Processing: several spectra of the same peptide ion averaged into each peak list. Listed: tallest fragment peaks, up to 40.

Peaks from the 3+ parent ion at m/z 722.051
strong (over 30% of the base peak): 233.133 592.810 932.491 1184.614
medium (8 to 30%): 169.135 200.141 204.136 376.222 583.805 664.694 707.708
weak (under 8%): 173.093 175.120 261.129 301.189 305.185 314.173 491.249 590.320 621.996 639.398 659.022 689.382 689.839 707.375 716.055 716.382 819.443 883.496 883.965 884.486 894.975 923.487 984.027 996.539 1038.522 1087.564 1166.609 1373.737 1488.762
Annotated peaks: 173.093 -> b(2); 200.141 -> internal AK; 204.136 -> y(2); 301.189 -> b(3); 305.185 -> y(3); 314.173 -> internal VVD; 376.222 -> y(4); 491.249 -> y(5); 590.320 -> y(6); 621.996 -> y(16)^3; 664.694 -> y(17)^3; 689.382 -> y(7); 716.055 -> prec-H2O^3; 716.382 -> prec-NH3^3; 819.443 -> y(14)^2; 883.965 -> y(15)^2; 894.975 -> b(15)^2; 923.487 -> y(16)-H2O^2; 932.491 -> y(16)^2; 996.539 -> y(17)^2
Possible sequences: {"TAKPETVKRDWYVVDATGK": "99%"}
Formula: C97H154N26O30
Calculated mass: 2163.1324 Da
From protein: Large ribosomal subunit protein uL13 (rplM, P0AA10)
Residues: 5-23
Taxon: Escherichia coli
Stretches of unproven order: T1-A2, T6-Y12, G18-K19

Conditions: Sample species: Escherichia coli. Note that fragmentation was by HCD.